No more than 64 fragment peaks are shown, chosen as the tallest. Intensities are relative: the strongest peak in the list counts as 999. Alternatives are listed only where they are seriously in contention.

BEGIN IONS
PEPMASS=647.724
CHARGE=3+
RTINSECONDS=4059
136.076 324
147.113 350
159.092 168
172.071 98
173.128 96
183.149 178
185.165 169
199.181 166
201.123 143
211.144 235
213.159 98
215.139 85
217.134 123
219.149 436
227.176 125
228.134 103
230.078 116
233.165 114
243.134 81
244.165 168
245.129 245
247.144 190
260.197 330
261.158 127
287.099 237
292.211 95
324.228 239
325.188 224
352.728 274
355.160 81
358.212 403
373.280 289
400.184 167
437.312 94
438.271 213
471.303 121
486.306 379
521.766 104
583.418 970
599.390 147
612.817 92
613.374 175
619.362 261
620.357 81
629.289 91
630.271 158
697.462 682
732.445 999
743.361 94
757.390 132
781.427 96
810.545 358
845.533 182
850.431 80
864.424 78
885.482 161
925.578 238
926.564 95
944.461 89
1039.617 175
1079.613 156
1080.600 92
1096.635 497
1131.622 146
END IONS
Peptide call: FVKPFIIGNDLNPIIIK (99%)
Molecular formula: C95H153N21O22
Explained intensity: 74%
Residues whose order the peaks leave open: F1-V2, K3-F5, P13-I14
Fragment annotation:
147.113  y1+
172.071  int(GN)
183.149  int(PI-CO)
199.181  int(II-CO)
211.144  int(PI)
217.134  int(PF-CO)
219.149  a2+
227.176  int(II)
228.134  b4-NH3++
230.078  int(ND)
233.165  int(FI-CO)
245.129  int(PF)
247.144  b2+
260.197  y2+
261.158  int(FI)
287.099  int(GND)
292.211  y5++
324.228  int(PII)
325.188  int(LNP)
358.212  b3-NH3+
373.280  y3+
400.184  int(IGND)
437.312  int(PIII)
438.271  int(LNPI)
486.306  int(KPFI)
583.418  y5+
619.362  b5+
697.462  y6+
732.445  b6+
810.545  y7+
845.533  b7+
925.578  y8+
1039.617  y9+
1079.613  y10-NH3+
1096.635  y10+
1131.622  b10+

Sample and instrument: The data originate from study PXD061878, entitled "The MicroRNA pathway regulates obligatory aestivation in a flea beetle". Source species: Psylliodes chrysocephalus. Experimental condition: material: whole body, adult females (pool of 4). Proteins were digested with trypsin. Fragmentation: HCD; instrument: Q Exactive.